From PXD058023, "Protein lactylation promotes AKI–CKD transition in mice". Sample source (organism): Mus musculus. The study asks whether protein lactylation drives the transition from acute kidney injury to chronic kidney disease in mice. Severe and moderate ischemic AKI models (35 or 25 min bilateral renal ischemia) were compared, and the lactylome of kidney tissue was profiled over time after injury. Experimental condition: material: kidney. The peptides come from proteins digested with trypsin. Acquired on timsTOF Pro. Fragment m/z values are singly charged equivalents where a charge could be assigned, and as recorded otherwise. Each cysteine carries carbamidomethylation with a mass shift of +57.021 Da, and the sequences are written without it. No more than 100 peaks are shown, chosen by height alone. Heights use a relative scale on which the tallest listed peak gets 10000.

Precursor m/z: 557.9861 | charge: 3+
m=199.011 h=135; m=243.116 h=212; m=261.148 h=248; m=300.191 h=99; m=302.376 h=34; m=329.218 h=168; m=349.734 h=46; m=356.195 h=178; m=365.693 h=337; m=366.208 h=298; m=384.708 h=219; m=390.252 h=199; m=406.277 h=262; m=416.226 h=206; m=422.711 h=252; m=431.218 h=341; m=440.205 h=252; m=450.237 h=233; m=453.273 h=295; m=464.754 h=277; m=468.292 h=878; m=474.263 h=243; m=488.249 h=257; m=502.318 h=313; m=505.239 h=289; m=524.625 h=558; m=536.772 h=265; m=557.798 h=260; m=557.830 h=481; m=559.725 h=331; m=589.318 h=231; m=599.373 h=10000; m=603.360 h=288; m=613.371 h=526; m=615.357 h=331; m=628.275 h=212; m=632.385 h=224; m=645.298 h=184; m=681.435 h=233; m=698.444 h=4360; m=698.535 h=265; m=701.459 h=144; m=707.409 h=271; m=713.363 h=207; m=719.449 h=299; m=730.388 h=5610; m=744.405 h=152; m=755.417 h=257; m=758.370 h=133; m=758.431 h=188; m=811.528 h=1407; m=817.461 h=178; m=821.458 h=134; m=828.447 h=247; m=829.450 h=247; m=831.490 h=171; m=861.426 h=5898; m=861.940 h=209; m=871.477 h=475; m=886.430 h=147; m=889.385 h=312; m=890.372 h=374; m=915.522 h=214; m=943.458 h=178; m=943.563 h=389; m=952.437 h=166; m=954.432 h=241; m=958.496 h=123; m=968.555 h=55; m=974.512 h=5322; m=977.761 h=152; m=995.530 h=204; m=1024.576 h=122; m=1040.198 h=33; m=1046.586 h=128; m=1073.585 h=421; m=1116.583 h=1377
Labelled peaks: 502.318 y4, 599.373 y5 +P, 300.191 y5++, 698.444 y6 +V, 811.528 y7 +I, 758.431 y12++, 468.292 b3 +RPK(hib), 615.357 b4 +F, 730.388 b5 +D, 365.693 b5++, 861.426 b6 +M, 431.218 b6++, 974.512 b7 +I, 1073.585 b8 +V, 713.363 b5-NH3, 453.273 int. PILE
Best hit: RPK(hib)FDMIVPILEK (fairly confident, 90%)
Mods: hydroxyisobutyrylation on K3; Chemical formula: C78H130N18O20S; Mass error: -3.9 ppm; Share of listed intensity explained: 70%; Cleavages seen: 8 of 12; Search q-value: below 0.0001; Protein match: Scaffold protein ILK (Ilk, O55222); Position in protein: 436-448; Protein's organism: Mus musculus; Stretches of unproven order: P2-K3, I10-K13